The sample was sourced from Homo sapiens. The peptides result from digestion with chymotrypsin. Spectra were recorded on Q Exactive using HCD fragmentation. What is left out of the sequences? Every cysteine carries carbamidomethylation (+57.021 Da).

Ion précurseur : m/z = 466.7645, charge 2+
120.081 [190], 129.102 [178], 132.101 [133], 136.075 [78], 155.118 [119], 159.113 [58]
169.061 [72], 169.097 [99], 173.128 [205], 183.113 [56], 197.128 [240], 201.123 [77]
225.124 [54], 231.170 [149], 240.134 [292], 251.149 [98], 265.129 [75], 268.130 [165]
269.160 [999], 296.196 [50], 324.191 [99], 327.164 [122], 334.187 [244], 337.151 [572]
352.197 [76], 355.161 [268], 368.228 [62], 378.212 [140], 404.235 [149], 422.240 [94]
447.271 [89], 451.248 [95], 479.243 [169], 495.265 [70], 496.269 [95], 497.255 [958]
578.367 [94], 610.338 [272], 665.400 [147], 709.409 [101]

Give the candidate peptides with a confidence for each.
1) [Gln->pyro-Glu]-QGVSLPVHL [high]

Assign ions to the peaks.
269.160,y2
337.151,b4-H2O
240.134,a3
355.161,b4
334.187,int(PVH)
268.130,b3
665.400,y6
132.101,y1
327.164,a4
251.149,y2-H2O
578.367,y5
447.271,y4-H2O
169.061,b2
368.228,y3